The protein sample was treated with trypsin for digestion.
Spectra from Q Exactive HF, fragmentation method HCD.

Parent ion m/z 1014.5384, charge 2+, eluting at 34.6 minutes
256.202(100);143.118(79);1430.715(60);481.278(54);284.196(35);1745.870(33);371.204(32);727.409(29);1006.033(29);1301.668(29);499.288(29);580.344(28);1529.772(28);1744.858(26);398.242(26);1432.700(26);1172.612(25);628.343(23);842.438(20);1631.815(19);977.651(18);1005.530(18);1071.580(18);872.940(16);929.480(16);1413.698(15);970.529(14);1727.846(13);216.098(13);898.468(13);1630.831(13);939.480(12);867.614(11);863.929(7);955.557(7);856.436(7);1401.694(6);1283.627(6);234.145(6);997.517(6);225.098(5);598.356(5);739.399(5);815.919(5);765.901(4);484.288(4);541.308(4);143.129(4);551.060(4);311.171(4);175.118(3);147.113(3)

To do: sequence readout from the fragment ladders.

For precursor m/z 1014.5384 and charge 2+: neutral mass 2027.062 Da.

y series, C-terminal residue first, counted from water plus a proton (19.018):
y1 147.113: +128.095 = K
y2 234.145: +87.032 = S
y3 371.204: +137.059 = H
y4 484.288: +113.084 = L/I
y5 541.308: +57.020 = G
y6 628.343: +87.035 = S
y8 842.438: +214.095 = tentatively D + V, order unknown
y9 970.529: +128.091 = K
y10 1071.580: +101.051 = T
y11 1172.612: +101.032 = T
y13 1430.715: +258.103 = perhaps E + E
y14 1529.772: +99.057 = V
y15 1630.831: +101.059 = T
y16 1744.858: +114.027 = N
From the last y ion to the whole peptide (MH+): 283.21 = unidentified residues

In the b series, reading runs from the N-terminus and begins at a proton (1.007):
b? 284.196: +283.189 = unidentified residues
b? 398.242: +114.046 = N
b? 499.288: +101.046 = T
b? 598.356: +99.068 = V
b? 727.409: +129.053 = E
b? 856.436: +129.027 = E
b? 1301.668: +445.232 = unidentified residues

Joining the ladders at b 1301.668 and y 842.438: 115.03 = D
Joining the ladders at b 1301.668 and y 628.343: 99.07 = V

Partial sequence: <283.189>NTVEETTKDVSGLHSK. Mass does not tell L from I, so L stands for either.

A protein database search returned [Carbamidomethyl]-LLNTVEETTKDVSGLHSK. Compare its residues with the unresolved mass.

Gap 283.189 -> [Carbamidomethyl]-LL (283.190)
Total: 2027.053 Da calculated, 2027.062 Da from the precursor.

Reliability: highly likely, 90%
Fragment matches:
147.11 → y1
234.15 → y2
371.20 → y3
484.29 → y4
541.31 → y5
628.34 → y6
842.44 → y8
970.53 → y9
1071.58 → y10
1172.61 → y11
1430.72 → y13
1529.77 → y14
1630.83 → y15
815.92 → y15^2+
1744.86 → y16
872.94 → y16^2+
929.48 → y17^2+
284.20 → b2
398.24 → b3
499.29 → b4
598.36 → b5
727.41 → b6
856.44 → b7
1301.67 → b11
1413.70 → y13-NH3
1727.85 → y16-NH3
863.93 → y16-H2O^2+
481.28 → b4-H2O
580.34 → b5-H2O
939.48 → b8-H2O
143.12 → a1
256.20 → a2
1005.53 → prec-H2O^2+
1006.03 → prec-NH3^2+
216.10 → int. NT
225.10 → int. HS
1745.87 → y16 M+1